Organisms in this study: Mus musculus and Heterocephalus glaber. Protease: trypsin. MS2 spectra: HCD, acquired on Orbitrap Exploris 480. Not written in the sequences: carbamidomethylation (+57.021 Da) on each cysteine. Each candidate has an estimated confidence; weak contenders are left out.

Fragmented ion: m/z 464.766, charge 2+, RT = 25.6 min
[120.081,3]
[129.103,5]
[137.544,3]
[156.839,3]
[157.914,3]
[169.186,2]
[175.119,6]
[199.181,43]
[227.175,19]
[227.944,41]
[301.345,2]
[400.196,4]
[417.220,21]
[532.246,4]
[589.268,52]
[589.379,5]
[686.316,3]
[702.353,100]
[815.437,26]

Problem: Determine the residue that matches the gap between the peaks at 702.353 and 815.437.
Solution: The gap comes to 113.084. The residue that fits is leucine or isoleucine (L/I), residue mass 113.084.

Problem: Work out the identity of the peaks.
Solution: y1 +R at 175.119, y3 +NQ at 417.220, y4 +D at 532.246, y5 +G at 589.268, y6 +L at 702.353, y7 +L at 815.437, b2 +IL at 227.175, y3-NH3 at 400.196, a2 at 199.181

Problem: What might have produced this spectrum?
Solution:
1) ILLGDNQR, 0.99

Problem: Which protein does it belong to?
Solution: Spermatogenesis-associated protein 2-like protein (Spata2l, Q8BNN1, Mus musculus), residues 398 to 405.

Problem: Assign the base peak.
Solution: That's y6 at m/z 702.353, in other words the last 6 residues (LGDNQR), charge 1+.

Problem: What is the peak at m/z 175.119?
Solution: m/z 175.119 represents y1, namely the last residue (R), charge 1+.

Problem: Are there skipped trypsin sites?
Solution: The peptide contains none.